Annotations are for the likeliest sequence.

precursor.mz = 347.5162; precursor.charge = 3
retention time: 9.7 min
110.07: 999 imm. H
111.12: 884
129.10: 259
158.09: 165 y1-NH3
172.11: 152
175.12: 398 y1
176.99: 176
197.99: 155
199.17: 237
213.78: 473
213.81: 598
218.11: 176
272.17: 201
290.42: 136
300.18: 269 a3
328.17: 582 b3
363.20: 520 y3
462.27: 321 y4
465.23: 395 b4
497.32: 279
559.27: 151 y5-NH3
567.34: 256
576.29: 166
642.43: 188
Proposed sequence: RNGHNVSTR
Confidence: very high, 99%
Mods: none
Formula: C40H69N19O14
Calculated mass: 1039.5271 Da
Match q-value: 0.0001
Protein match: Nucleoid-associated protein Lsr2 (lsr2, P9WIP7)
Taxon: Mycobacterium tuberculosis
Stretches of unproven order: R1-G3, S7-T8

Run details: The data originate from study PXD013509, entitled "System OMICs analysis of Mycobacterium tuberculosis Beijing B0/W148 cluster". The sample material stems from Mycobacterium tuberculosis. Sample details: material: cells; medium: Middlebrook 7H9 with OADC; extract: whole-cell lysate, in-gel trypsin digest. The peptides result from digestion with trypsin. The mass spectrometer was Q Exactive.